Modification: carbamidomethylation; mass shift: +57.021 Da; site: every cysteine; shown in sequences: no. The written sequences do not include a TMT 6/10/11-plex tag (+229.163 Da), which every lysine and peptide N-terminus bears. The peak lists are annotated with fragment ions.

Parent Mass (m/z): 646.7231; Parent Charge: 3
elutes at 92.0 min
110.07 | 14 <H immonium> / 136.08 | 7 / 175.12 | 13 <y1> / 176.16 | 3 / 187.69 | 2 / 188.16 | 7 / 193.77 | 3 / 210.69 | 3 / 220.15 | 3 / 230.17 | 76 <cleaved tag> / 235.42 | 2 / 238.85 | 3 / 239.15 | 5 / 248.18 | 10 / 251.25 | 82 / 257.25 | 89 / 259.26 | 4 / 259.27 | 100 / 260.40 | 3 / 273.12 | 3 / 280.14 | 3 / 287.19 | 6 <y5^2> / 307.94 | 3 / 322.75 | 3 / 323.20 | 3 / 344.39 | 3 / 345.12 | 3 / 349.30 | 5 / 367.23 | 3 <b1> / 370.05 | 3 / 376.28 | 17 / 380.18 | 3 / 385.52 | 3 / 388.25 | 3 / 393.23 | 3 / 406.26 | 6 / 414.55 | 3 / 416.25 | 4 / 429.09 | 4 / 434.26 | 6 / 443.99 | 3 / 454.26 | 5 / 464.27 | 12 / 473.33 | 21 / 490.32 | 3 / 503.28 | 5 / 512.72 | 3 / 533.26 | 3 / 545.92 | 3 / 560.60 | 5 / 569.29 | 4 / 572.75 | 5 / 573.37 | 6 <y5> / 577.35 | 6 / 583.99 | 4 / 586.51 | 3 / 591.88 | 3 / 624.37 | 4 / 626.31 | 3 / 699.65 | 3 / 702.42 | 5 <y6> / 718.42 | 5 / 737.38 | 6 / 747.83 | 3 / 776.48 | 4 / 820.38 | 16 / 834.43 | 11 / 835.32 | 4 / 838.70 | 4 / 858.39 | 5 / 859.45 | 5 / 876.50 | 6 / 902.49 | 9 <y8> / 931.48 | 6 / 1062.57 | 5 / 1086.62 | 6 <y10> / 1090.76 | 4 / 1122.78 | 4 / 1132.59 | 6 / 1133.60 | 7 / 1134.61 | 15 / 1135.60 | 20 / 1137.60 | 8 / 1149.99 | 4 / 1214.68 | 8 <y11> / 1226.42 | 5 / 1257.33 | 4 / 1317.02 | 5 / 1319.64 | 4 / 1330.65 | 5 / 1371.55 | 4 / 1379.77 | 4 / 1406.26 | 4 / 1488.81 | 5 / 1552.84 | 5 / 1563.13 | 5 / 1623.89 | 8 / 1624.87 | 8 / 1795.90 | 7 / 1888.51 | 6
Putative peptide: HKQALAEELVSVR
ID confidence: 90%
Next best: n/a
Modified residues: only the fixed ones
Elemental formula: C80[13C]8H150N22[15N]2O24
Monoisotopic mass: 1937.1464 Da
Precursor error: +0.6 ppm
Backbone bonds with an ion: 7 of 12
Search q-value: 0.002
Species: Mytilus galloprovincialis

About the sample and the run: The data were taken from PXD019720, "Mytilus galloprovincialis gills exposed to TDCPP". Biological source: Mytilus galloprovincialis. Sample details: run type: fraction series; material: gills; mixed conditions: control, solvent control (acetone) and TDCPP 10 µg/L at 7 and 28 days; extract: high pH reversed-phase peptide fraction; fraction: fraction 6. The protein sample was treated with trypsin for digestion. The data come from LTQ Orbitrap Elite.